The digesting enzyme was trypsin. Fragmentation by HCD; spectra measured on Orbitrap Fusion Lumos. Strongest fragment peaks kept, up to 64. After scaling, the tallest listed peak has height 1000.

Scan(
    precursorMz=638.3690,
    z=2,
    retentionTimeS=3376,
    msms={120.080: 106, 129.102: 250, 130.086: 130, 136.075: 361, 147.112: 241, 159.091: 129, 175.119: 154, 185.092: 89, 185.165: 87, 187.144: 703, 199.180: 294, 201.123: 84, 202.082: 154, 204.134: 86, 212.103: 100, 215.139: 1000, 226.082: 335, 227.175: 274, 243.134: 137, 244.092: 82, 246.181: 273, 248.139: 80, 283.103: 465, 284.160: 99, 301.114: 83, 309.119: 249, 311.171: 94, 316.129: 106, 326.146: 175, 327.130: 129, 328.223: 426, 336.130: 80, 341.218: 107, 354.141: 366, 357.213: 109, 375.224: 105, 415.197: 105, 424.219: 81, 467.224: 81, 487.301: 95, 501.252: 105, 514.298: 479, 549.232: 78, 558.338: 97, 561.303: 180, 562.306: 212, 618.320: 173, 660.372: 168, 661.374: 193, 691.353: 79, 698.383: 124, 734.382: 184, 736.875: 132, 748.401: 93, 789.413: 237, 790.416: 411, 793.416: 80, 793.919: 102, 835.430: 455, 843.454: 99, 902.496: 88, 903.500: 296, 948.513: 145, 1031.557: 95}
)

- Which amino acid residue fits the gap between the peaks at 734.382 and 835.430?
  Taking the difference yields 101.048, in agreement with threonine (T), residue mass 101.048.

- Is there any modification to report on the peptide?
  No, there is none to report.

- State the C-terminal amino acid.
  The residue is lysine (K).

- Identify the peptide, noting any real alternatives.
  #1 TLLITGYPNVGK (0.99)

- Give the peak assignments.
  147.112 (y1), 204.134 (y2), 514.298 (y5), 734.382 (y7), 835.430 (y8), 948.513 (y9), 215.139 (b2), 328.223 (b3), 129.102 (y1-H2O), 130.086 (y1-NH3), 187.144 (a2), 311.171 (internal PNV), 136.075 (Y immonium)